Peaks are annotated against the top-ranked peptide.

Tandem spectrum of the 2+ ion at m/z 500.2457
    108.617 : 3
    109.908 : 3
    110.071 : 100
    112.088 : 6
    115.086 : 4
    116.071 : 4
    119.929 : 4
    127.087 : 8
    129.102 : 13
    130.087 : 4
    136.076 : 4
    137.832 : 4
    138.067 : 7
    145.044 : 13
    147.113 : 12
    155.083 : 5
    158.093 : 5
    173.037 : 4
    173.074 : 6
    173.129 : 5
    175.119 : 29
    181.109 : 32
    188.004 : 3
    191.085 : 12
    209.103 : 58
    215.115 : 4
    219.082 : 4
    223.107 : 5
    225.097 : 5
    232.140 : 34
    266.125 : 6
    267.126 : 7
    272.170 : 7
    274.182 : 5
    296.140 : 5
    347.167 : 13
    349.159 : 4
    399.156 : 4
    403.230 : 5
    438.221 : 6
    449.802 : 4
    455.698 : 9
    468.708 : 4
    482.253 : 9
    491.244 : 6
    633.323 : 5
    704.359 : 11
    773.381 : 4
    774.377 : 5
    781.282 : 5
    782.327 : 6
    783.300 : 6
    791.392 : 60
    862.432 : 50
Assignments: Imm-H (110.071) | Imm-R-NH3 (112.088) | y1-NH3 (158.093) | y1 (175.119) | a2 (181.109) | b2 (209.103) | b3 (296.140) | b4-H2O (349.159) | y3 (403.230) | precursor-H2O²⁺ (491.244) | y5 (633.323) | y6 (704.359) | y7-H2O (773.381) | y7-NH3 (774.377) | y7 (791.392) | y8 (862.432)
Proposed peptide: HASATEVER
How sure: high, 99%
Calculated monoisotopic mass: 998.4781 Da | Precursor mass error: -1.3 ppm | Observed mass: 998.477 Da | Stretches of unproven order: T5-E6, V7-E8

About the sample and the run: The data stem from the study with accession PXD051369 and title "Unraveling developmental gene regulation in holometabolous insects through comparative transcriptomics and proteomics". The sample is from Bombyx mori. Sample details: material: whole animal; time: egg, freshly laid (white); stage: egg. Proteins were digested with trypsin. MS instrument: Orbitrap Exploris 480 | fragmentation: HCD.